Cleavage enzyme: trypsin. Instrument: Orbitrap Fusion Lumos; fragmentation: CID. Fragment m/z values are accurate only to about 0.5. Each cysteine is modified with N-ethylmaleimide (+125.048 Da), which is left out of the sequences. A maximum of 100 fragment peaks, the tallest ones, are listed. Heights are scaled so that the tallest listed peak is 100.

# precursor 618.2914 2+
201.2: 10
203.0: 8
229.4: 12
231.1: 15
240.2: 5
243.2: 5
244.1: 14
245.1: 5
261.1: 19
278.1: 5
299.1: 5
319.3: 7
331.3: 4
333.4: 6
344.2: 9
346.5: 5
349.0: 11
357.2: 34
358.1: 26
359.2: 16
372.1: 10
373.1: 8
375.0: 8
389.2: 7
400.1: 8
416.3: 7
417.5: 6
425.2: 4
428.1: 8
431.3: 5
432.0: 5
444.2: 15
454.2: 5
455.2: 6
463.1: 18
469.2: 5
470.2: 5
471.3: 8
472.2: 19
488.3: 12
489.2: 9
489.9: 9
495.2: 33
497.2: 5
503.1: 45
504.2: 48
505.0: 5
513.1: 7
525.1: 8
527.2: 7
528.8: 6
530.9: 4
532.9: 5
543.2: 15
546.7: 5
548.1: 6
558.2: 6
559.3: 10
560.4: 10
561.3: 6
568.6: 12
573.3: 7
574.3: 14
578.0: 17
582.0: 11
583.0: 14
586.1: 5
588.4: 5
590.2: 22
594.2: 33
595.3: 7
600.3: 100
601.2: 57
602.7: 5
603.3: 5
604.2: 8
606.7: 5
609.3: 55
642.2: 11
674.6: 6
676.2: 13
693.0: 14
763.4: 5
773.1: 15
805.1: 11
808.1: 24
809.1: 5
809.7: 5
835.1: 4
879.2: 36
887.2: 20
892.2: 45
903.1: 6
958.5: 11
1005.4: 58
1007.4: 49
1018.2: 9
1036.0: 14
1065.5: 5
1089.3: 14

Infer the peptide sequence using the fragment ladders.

The precursor at m/z 618.2914 with charge 2+ has a neutral mass of 1234.568 Da.

y series | from C-terminus | start H2O + H+ (19.018):
y? 349.0: +330.0 = a stretch that the mass alone does not identify
y? 463.1: +114.1 = N
y? 594.2: +131.1 = M
y? 693.0: +98.8 = V
y? 808.1: +115.1 = D
y? 879.2: +71.1 = A
y? 1007.4: +128.2 = K/Q
Remainder from the last y ion to MH+: 228.2 = a stretch that the mass alone does not identify

Beginning at a proton (1.007), read the b ions from the N-terminus:
b? 357.2: +356.2 = tentatively C(+125.05) + K/Q, order unknown
b? 428.1: +70.9 = A
b? 543.2: +115.1 = D
b? 642.2: +99.0 = V
b? 773.1: +130.9 = M
b? 887.2: +114.1 = N
b? 1018.2: +131.0 = M
b? 1089.3: +71.1 = A
Going from the last b ion to the whole peptide (MH+ minus water): 128.3 = K/Q

Partial sequence: [228.2 Da](K/Q)ADVMNMA(K/Q).

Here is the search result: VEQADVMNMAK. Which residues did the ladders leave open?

VE weighs 228.111, for the gap of 228.2.
Calculated mass 1234.569 Da; observed 1234.568 Da.

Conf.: 99%
Assigned peaks: 609.3: prec-18^2, 1007.4: y9, 504.2: y9^2, 879.2: y8, 357.2: b3, 594.2: y5, 808.1: y7, 887.2: b8, 463.1: y4, 543.2: b5, 773.1: b7, 1089.3: b10, 693.0: y6, 676.2: y6-17, 568.6: y10^2, 349.0: y3, 642.2: b6, 201.2: a2 or y2-17, 1018.2: b9, 525.1: b5-18, 428.1: b4, 400.1: a4, 595.3: y5 iso1, 809.1: y7 iso1